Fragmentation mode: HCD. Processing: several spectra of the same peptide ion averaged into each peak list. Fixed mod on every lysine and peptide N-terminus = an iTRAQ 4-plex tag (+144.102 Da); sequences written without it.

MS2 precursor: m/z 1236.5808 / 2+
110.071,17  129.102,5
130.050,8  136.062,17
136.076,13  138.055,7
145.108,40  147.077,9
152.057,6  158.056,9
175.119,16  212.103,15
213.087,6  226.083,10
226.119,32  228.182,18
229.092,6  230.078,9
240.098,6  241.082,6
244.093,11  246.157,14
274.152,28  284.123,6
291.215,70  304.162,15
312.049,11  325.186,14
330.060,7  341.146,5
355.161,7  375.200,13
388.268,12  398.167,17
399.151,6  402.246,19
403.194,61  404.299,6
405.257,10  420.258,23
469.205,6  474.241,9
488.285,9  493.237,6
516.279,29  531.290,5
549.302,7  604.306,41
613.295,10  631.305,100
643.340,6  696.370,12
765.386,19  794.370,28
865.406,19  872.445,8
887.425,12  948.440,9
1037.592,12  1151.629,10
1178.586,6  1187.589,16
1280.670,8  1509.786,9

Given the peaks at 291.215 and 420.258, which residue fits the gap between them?
Difference 129.043, in line with glutamate (E) (residue mass 129.043).

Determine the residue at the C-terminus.
K (lysine).

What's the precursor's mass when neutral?
Taking the proton mass 1.00728 off the m/z and then multiplying by 2 gives 2471.147 Da.

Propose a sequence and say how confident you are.
EEIDYATQENKS(ph)FEEK, 99%

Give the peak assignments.
y1 (291.215), y2 (420.258), y3 (549.302), y4 (696.370), b1 (274.152), b2 (403.194), b3 (516.279), b4 (631.305), b5 (794.370), b6 (865.406), y2-H2O (402.246), y3-H2O (531.290), y5-H3PO4 (765.386), y6-H3PO4 (1037.592), y7-H3PO4 (1151.629), y8-H3PO4 (1280.670), y10-H3PO4 (1509.786), y12-H3PO4++ (872.445), b4-H2O (613.295), b7-H2O (948.440), a1 (246.157), a2 (375.200), a3 (488.285), parent-H3PO4++ (1187.589), EN-H2O internal (226.083), EN internal (244.093), immonium Y (136.076), whole tag (145.108)

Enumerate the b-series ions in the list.
b1, b2, b3, b4, b5 and b6.

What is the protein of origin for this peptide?
Glideosome-associated protein 45 (GAP45, Q8I5I8), residues 78 to 93.